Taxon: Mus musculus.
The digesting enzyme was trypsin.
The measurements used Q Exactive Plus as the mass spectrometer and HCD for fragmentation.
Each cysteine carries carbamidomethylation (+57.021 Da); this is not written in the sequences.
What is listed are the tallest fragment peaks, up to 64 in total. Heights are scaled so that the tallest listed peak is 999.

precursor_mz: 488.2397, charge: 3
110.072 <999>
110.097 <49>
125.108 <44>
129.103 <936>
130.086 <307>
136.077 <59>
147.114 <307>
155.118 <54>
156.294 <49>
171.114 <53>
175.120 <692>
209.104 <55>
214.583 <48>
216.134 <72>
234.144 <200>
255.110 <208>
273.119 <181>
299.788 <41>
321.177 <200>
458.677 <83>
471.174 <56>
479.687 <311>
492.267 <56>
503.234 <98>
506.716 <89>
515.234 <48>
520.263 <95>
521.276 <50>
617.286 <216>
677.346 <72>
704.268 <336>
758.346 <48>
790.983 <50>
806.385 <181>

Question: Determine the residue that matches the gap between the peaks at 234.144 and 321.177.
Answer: Gap: 87.033 | Match: serine (S) | Residue mass: 87.032

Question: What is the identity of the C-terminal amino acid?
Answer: Lysine, K.

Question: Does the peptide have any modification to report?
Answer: Yes, as follows: an acetaldehyde adduct on the N-terminus.

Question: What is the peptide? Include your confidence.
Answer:
#1 (+26.02)-KNNHHEENISSK | 0.85

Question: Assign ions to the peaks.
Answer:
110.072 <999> [imm H]
110.097 <49> [?]
125.108 <44> [?]
129.103 <936> [y1-H2O]
130.086 <307> [y1-NH3]
136.077 <59> [?]
147.114 <307> [y1]
155.118 <54> [b1]
156.294 <49> [?]
171.114 <53> [?]
175.120 <692> [?]
209.104 <55> [?]
214.583 <48> [?]
216.134 <72> [y2-H2O]
234.144 <200> [y2]
255.110 <208> [?]
273.119 <181> [?]
299.788 <41> [?]
321.177 <200> [y3]
458.677 <83> [?]
471.174 <56> [?]
479.687 <311> [?]
492.267 <56> [a4]
503.234 <98> [b4-NH3]
506.716 <89> [b8-NH3^2]
515.234 <48> [b8^2]
520.263 <95> [b4]
521.276 <50> [?]
617.286 <216> [?]
677.346 <72> [y6]
704.268 <336> [?]
758.346 <48> [?]
790.983 <50> [?]
806.385 <181> [y7]

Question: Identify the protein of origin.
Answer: Spectrin alpha chain, non-erythrocytic 1 (Sptan1, P16546), residues 1939 to 1950.

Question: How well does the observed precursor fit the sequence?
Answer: m/z calculated: 488.2393. Resulting error: +0.8 ppm.

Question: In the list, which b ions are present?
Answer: b1, b4 and b8.